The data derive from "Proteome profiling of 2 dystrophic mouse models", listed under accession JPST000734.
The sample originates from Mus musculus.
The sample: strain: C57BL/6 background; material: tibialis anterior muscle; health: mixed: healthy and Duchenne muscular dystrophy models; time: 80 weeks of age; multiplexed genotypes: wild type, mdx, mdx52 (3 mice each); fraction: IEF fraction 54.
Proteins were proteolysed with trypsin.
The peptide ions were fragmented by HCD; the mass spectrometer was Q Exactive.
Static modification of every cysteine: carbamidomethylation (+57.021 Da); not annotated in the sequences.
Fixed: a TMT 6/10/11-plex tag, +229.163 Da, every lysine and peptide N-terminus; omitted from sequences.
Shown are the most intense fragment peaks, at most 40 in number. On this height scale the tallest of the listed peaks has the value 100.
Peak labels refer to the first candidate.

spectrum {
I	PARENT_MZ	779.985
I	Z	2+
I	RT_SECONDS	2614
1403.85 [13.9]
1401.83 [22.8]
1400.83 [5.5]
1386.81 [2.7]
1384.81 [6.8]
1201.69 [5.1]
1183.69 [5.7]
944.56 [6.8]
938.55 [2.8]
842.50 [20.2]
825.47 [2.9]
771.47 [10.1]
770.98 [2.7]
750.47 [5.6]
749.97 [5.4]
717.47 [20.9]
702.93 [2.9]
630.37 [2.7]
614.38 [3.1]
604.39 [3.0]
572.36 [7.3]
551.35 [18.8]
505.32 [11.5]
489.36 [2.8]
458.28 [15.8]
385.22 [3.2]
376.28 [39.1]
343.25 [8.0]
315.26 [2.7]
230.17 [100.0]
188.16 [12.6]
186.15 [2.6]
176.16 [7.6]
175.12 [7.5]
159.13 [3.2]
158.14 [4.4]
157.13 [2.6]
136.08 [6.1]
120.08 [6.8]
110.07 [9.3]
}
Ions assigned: y1 (376.28); y2 (505.32); y3 (604.39); y4 (717.47); y7^2 (551.35); b1 (343.25); b2 (458.28); b3 (614.38); b5 (842.50); b8 (1183.69); b5-NH3 (825.47); b6-NH3 (938.55); a1 (315.26); parent-H2O^2 (770.98); parent-NH3^2 (771.47); int. DRL (385.22); tag ion (230.17)
Top hit: IDRLDLVEK
Certainty: confident
Modifications: only the fixed ones
Elemental formula: C64[13C]8H125N15[15N]2O20
Calculated mass: 1557.9496 Da
Intensity explained: 64%
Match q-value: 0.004
Source protein: Extracellular superoxide dismutase [Cu-Zn] (Sod3, O09164)
Location: 39-47